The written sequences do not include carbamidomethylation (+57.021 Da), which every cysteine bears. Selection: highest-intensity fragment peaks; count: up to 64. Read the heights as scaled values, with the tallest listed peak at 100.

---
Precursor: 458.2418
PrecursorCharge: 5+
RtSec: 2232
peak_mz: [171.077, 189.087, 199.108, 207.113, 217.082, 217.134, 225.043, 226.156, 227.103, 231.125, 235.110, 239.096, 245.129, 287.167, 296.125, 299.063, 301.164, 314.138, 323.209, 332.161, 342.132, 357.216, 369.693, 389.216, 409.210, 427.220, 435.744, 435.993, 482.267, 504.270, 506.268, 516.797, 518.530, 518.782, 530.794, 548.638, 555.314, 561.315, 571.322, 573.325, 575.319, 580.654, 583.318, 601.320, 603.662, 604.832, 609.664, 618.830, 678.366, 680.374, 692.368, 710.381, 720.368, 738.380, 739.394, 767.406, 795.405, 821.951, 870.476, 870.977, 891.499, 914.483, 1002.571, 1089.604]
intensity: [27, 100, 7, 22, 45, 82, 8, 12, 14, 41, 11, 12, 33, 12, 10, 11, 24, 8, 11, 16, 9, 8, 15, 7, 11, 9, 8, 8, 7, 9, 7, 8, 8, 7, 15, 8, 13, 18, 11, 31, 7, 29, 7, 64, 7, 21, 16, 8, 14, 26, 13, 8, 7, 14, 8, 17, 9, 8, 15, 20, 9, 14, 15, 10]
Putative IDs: {"SEPFSPSLRPEPPKHPES(fo)IK": "fairly confident, 85%"}
Modifications: formylation on S18 | Monoisotopic mass: 2286.1644 Da | Precursor error: +3.6 ppm | Backbone bonds with an ion: 10 of 19 | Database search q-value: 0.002 | Species: Homo sapiens | Neutral mass: 2286.173 Da
Fragment assignments: a2 = 189.087 | y5 = 601.320 | b2 = 217.082 | y15^3+ = 580.654 | internal PSLRPE = 680.374 | y5^2+ = 301.164 | y15^2+ M+1 = 870.977 | y16^3+ = 609.664 | internal PFS = 332.161 | y9^2+ = 530.794 | y6^2+ = 369.693 | y15^2+ = 870.476 | y6 = 738.380 | internal PPK = 323.209 | b3-H2O = 296.125 | internal PES(fo) = 342.132 | y4 = 504.270 | b3 = 314.138 | y3-H2O = 357.216 | y14^2+ = 821.951 | y8^2+ = 482.267 | y6-H2O = 720.368

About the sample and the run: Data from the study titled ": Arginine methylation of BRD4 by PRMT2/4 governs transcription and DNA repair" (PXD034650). In terms of species, the sample is from Homo sapiens. Recorded for this sample: strain: HEK293T; material: Myc-BRD4 immunoprecipitate gel band; genotype: overexpression of Myc-BRD4. The proteins had been digested by trypsin. Instrument: Orbitrap Fusion Lumos, HCD.